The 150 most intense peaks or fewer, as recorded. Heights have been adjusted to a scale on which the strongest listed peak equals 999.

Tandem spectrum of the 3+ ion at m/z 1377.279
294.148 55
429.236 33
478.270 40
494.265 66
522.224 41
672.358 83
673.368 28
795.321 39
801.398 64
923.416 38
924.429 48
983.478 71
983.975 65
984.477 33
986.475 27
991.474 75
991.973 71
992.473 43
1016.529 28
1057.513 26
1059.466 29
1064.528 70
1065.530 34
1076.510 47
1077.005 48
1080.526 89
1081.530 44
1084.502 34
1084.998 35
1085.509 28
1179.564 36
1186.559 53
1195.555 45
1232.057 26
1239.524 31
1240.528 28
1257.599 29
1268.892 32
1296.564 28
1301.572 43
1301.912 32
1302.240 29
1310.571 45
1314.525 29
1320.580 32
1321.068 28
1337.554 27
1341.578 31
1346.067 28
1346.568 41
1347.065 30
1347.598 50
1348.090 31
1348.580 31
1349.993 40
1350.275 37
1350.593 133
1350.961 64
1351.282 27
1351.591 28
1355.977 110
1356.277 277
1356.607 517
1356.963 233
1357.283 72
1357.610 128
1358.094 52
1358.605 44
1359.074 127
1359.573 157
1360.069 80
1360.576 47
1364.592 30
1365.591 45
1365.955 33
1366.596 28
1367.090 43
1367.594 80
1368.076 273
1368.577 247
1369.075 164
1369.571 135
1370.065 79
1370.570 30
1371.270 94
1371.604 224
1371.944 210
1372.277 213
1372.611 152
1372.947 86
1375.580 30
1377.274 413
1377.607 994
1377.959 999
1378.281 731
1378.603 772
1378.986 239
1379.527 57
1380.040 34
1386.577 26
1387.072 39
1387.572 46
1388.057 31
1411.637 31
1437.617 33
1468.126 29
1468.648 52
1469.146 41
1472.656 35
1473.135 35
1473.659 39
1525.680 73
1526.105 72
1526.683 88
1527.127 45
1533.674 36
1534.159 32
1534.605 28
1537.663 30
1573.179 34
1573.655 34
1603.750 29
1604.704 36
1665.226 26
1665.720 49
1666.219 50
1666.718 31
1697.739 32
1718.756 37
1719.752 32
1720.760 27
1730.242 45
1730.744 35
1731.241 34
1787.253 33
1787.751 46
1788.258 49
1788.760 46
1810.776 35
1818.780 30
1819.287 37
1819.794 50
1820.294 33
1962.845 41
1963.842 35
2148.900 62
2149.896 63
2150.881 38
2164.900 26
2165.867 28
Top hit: VEVTKDEGQAEATNMDEDADGKKEQTDDGVSVEDTVM[Oxidation]K (confidence 0.99)
Mods: oxidation on M37
Cleavages seen: 20 of 37
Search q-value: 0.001
Residues whose order the peaks leave open: V1-T4, G8-Q9, N14-M15, E17-D18, A19-D20, G21-Q25, G29-V30, S31-D34, T35-V36, M37-K38
Peak assignments: 294.148 y(2)+ | 429.236 b(4)+ | 494.265 y(4)+ | 672.358 b(6)+ | 801.398 b(7)+ | 924.429 y(8)+ | 986.475 b(9)+ | 991.474 y(18)++ | 991.973 y(18)++ M+1 | 992.473 y(18)++ M+2 | 1016.529 y(10)-CH4SO+ | 1057.513 b(10)+ | 1080.526 y(10)+ | 1081.530 y(10)+ M+1 | 1084.502 y(20)++ | 1084.998 y(20)++ M+1 | 1186.559 b(11)+ | 1195.555 y(11)+ | 1257.599 b(12)+ | 1310.571 y(12)+ | 1320.580 y(24)-H2O++ | 1371.270 parent-H2O+++ | 1371.604 parent-H2O+++ M+1 | 1371.944 parent-H2O+++ M+2 | 1372.277 parent-H2O+++ M+3 | 1377.274 parent+++ | 1377.607 parent+++ M+1 | 1386.577 y(25)++ | 1387.072 y(25)++ M+1 | 1387.572 y(25)++ M+2 | 1411.637 y(13)+ | 1468.126 b(27)++ | 1472.656 y(27)++ | 1525.680 b(28)++ | 1603.750 b(15)+ | 1665.226 y(31)++ | 1665.720 y(31)++ M+1 | 1666.219 y(31)++ M+2 | 1666.718 y(31)++ M+3 | 1718.756 b(16)+ | 1719.752 b(16)+ M+1 | 1720.760 b(16)+ M+2 | 1787.253 y(33)++ | 1787.751 y(33)++ M+1 | 1788.258 y(33)++ M+2 | 1788.760 y(33)++ M+3 | 1818.780 b(34)++ | 1819.287 b(34)++ M+1 | 1819.794 b(34)++ M+2 | 1820.294 b(34)++ M+3 | 1962.845 b(18)+ | 1963.842 b(18)+ M+1 | 2148.900 b(20)+ | 2149.896 b(20)+ M+1

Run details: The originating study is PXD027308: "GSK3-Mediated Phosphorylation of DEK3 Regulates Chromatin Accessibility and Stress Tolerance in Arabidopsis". Species sampled: Arabidopsis thaliana. Recorded for this sample: material: seedling nuclei; time: 10 days old; genotype: DEK3-GFP wild type; treatment: GFP immunoprecipitation; extract: anti-GFP pull-down of cross-linked nuclear extract. Proteins were proteolysed with trypsin. Instrument: Q Exactive (fragmentation by HCD).